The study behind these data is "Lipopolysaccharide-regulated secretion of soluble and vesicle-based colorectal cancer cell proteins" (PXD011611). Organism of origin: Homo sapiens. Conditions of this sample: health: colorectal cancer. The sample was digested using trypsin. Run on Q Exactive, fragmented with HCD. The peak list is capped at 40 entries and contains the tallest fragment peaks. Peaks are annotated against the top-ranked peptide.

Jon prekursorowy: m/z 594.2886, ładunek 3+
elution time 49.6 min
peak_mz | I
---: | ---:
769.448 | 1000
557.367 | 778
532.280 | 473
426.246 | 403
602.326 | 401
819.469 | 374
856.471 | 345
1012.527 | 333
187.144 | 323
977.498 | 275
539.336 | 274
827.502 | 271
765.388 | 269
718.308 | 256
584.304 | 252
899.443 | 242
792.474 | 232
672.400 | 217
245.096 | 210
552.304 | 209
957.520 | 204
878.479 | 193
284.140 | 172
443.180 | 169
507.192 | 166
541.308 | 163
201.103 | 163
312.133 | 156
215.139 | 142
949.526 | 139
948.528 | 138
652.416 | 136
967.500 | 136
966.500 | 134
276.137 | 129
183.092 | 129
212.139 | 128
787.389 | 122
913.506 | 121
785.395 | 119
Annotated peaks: 187.144 is y3²⁺ +LLK | 557.367 is y5 +PS | 672.400 is y6 +D | 819.469 is y7 +F | 966.500 is y8 +M[+15.9949] | 532.280 is y9²⁺ +P | 276.137 is b2 +M[+15.9949]K | 718.308 is b6 | 212.139 is b2-CH4SO | 443.180 is internal PDET | 507.192 is internal PM[+15.9949]FD | 967.500 is y8+i
Best match: M[+15.9949]KPDETPM[+15.9949]FDPSLLK
Estimated confidence: 0.99
Could also be: n/a
Mods: oxidation on M1 and oxidation on M8
Molecular formula: C78H125N17O26S2
Error: +0.9 ppm
Cleavages seen: 7 of 14
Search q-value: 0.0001
Protein: Glucosamine 6-phosphate N-acetyltransferase (GNPNAT1, Q96EK6)
Position in protein: 1-15
Protein's organism: Homo sapiens